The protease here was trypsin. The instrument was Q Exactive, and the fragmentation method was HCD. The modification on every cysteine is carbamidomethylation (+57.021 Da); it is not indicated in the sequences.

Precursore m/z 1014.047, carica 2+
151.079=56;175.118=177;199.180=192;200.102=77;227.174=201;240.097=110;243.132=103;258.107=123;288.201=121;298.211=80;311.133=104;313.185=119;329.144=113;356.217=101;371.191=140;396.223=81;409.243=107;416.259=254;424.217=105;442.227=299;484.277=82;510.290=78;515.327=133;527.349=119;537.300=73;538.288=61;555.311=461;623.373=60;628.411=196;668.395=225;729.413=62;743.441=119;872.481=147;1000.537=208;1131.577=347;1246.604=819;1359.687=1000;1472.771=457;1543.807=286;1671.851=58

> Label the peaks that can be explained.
{"y1 +R": 175.118, "y2 +L": 288.201, "y3 +Q": 416.259, "y4 +V": 515.327, "y5 +L": 628.411, "y6 +D": 743.441, "y7 +E": 872.481, "y8 +Q": 1000.537, "y9 +M": 1131.577, "y10 +D": 1246.604, "y11 +I": 1359.687, "y12 +I": 1472.771, "y13 +A": 1543.807, "y14 +Q": 1671.851, "b2 +IL": 227.174, "b3 +E": 356.217, "b4 +Q": 484.277, "b5 +A": 555.311, "b6 +I": 668.395, "b5-H2O": 537.300, "b5-NH3": 538.288, "a2": 199.180, "QA internal": 200.102, "EQ-H2O internal": 240.097, "LE internal": 243.132, "EQ internal": 258.107, "AII internal": 298.211, "EQA-H2O internal": 311.133, "QAI internal": 313.185, "EQA internal": 329.144, "LEQ internal": 371.191, "LEQA internal": 442.227}

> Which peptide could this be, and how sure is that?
{"ILEQAIIDMQEDLVQLR": "firm, 99%"}

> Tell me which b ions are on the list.
b2, b3, b4, b5 and b6.

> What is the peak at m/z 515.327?
The annotation at m/z 515.327 is y4, which stands for the last 4 residues (VQLR), charge 1+.